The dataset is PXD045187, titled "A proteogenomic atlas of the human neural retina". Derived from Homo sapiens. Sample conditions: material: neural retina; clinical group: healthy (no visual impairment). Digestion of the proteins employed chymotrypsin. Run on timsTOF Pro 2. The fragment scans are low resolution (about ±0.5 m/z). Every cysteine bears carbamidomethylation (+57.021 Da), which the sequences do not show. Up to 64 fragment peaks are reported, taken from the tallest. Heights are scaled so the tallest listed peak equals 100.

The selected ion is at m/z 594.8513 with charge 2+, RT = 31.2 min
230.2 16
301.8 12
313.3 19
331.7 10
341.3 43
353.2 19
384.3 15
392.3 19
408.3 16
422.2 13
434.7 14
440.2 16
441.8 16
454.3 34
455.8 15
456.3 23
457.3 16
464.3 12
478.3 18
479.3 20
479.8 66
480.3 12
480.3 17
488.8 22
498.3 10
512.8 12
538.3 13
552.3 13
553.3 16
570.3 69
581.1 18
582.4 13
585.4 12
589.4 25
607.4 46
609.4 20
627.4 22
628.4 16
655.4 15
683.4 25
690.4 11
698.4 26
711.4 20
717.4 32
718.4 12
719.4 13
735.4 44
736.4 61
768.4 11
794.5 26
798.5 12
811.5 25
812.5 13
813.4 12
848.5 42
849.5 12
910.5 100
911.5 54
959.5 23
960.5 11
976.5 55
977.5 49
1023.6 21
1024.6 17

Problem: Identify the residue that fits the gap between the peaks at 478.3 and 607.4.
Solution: Gap: 129.1 | Match: glutamate (E) | Residue mass: 129.0

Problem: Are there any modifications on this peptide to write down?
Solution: No.

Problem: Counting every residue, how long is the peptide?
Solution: It contains 10 residues.

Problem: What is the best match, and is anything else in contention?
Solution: LVQLQEKALF
Estimated probability: 0.99

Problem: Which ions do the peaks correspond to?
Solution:
ion	m/z
y4	478.3
y5	607.4
y6	735.4
y7	848.5
y8	976.5
y8++	488.8
y9++	538.3
b3	341.3
b4	454.3
b5	582.4
b6	711.4
b8	910.5
b9	1023.6
y5-H2O	589.4
y8-NH3	959.5
a3	313.3
a6	683.4
y7 isotope	849.5
b8 isotope	911.5
y8-NH3 isotope	960.5

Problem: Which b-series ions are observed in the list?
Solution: b3, b4, b5, b6, b8 and b9.

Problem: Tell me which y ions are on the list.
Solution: y4, y5, y6, y7, y8 and y9.

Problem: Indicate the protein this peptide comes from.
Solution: Cleavage and polyadenylation specificity factor subunit 5 (NUDT21, O43809), residues 176 to 185.

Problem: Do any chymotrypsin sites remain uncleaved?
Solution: 3 found, after L1, L4 and L9.